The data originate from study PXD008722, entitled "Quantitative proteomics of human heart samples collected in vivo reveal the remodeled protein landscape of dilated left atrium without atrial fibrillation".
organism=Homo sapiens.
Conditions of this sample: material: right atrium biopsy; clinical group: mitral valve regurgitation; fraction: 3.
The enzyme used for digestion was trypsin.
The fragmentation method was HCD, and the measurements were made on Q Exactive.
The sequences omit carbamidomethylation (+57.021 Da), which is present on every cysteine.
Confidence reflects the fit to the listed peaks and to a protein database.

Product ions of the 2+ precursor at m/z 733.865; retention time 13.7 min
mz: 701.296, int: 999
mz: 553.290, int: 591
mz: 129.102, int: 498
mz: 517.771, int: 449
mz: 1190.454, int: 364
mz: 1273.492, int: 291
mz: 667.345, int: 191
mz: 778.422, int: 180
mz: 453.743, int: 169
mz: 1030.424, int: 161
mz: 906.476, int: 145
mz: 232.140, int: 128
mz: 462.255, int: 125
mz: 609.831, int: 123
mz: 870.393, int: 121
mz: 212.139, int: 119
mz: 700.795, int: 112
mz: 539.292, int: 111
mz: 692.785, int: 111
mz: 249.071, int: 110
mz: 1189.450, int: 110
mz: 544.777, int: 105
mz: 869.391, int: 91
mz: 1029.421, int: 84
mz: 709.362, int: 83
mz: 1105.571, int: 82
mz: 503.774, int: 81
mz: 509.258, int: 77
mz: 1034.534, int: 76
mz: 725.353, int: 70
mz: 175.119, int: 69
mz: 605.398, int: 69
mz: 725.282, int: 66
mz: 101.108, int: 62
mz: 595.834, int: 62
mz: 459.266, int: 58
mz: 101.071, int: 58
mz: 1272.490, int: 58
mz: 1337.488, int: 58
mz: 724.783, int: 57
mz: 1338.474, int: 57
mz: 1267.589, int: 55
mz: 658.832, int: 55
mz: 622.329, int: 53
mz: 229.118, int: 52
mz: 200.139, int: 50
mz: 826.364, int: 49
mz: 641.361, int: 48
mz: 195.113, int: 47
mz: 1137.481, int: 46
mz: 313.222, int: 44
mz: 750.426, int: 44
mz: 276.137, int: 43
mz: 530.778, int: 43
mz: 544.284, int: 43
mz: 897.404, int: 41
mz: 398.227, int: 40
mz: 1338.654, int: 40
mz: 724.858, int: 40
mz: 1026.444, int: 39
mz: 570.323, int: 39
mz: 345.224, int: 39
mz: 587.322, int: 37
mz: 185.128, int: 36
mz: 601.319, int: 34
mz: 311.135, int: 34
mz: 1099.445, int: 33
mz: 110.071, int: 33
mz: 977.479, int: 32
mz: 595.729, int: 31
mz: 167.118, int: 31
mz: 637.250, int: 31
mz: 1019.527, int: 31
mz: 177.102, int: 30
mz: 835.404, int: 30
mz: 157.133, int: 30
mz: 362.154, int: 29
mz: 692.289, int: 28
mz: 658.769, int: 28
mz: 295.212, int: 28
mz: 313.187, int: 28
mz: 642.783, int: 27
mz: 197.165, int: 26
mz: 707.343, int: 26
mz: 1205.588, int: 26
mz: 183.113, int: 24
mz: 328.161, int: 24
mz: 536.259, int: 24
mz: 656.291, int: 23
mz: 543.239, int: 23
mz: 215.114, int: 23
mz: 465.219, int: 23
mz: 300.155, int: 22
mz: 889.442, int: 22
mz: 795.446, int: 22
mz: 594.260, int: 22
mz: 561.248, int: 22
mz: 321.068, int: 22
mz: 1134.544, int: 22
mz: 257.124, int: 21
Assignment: KALQEAHQQALDD
Conf.: firm
Modified residues: none
Chemical formula: C61H99N19O23
Calculated mass: 1465.7161 Da
Share of listed intensity explained: 39%
Backbone bonds with an ion: 11 of 12
Precursor neutral mass: 1465.715 Da
Specificity: one end was not made by the enzyme
Fragment ions: 249.071 y2; 362.154 y3; 561.248 y5; 826.364 y7; 897.404 y8; 1026.444 y9; 1267.589 y11; 200.139 b2; 313.222 b3; 570.323 b5; 641.361 b6; 778.422 b7; 906.476 b8; 453.743 b8^2; 1034.534 b9; 517.771 b9^2; 1105.571 b10; 553.290 b10^2; 609.831 b11^2; 667.345 b12^2; 543.239 y5-18; 1137.481 y10-17; 183.113 b2-17; 295.212 b3-18; 889.442 b8-17; 509.258 b9-17^2; 544.284 b10-18^2; 544.777 b10-17^2; 601.319 b11-17^2; 658.832 b12-17^2; 101.108 a1; 750.426 a7; 724.858 precursor-18^2; 725.353 precursor-17^2; 300.155 internal ALD; 313.187 internal ALQ; 328.161 internal QQA; 465.219 internal AHQQ; 101.071 imm(Q); 110.071 imm(H)